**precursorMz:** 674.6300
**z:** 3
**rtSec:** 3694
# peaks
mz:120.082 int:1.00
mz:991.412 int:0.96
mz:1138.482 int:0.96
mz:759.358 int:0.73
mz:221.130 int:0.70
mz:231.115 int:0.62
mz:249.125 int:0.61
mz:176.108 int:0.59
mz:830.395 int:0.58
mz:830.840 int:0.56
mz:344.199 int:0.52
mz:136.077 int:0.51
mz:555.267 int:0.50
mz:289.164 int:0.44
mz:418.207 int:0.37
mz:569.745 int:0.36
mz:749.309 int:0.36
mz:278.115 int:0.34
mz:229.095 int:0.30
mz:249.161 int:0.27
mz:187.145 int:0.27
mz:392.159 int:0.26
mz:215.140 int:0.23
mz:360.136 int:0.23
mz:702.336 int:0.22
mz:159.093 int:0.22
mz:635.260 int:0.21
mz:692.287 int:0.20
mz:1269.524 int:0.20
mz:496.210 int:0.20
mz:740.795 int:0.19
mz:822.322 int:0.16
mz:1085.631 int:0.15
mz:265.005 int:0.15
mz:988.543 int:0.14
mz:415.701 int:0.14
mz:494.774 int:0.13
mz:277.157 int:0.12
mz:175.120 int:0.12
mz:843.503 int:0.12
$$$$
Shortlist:
#1 FTIYNN[Deamidated]MFC[Carbamidomethyl]AGFHEGGR | high
PTMs: deamidation on N6 and carbamidomethylation on C9
Precursor error: +6.0 ppm
Cleavages seen: 11 of 16
From protein: Coagulation factor IX (F9, P00740)
Location: 388-404
Measured neutral mass: 2020.868 Da
Order not fixed by the main ion series: F1-T2, N6-C9
Peak labels: y1 +R 175.12 | y3 +GG 289.16 | y4 +E 418.21 | y5 +H 555.27 | y6 +F 702.34 | y7 +G 759.36 | y8 +A 830.40 | y8 2+ 415.70 | y12 2+ 692.29 | y13 2+ +N 749.31 | y14 2+ +Y 830.84 | b2 +FT 249.13 | y13-NH3 2+ 740.80 | y14-NH3 2+ 822.32 | b2-H2O 231.12 | b3-H2O 344.20 | a2 221.13 | TI-CO internal 187.15 | TI internal 215.14 | IY-CO internal 249.16 | IY internal 277.16 | YN internal 278.12 | imm F 120.08 | imm Y 136.08

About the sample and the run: The biological source of the sample is Homo sapiens. enzyme=trypsin. Which fragmentation method? HCD.